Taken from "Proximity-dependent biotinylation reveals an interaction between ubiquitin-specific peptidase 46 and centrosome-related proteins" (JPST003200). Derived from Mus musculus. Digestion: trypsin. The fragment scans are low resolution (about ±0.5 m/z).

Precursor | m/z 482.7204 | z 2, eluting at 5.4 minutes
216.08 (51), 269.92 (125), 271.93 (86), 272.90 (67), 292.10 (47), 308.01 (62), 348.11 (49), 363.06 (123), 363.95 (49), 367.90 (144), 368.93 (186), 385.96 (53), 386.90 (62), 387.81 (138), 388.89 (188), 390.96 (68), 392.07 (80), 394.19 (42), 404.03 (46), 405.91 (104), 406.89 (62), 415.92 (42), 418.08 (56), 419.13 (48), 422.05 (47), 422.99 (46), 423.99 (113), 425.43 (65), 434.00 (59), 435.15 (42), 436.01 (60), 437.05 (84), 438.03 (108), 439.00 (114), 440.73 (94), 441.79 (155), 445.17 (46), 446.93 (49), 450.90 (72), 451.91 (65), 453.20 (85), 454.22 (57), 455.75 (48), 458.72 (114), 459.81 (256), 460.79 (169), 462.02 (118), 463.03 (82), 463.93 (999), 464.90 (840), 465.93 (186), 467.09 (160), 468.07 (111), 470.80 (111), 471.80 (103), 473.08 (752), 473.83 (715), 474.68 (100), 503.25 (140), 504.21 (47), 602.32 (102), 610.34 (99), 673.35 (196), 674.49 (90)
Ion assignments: 292.10 b2+; 363.06 b3+; 404.03 y3+; 503.25 y4+; 504.21 y4+ iso1; 602.32 y5+; 673.35 y6+; 674.49 y6+ iso1
Suggested sequence: C[Carbamidomethyl]MAVVNDR (confidence 95%)
Theoretical neutral mass: 963.4266 Da | Intensity explained: 9% | Backbone bonds with an ion: 4 of 7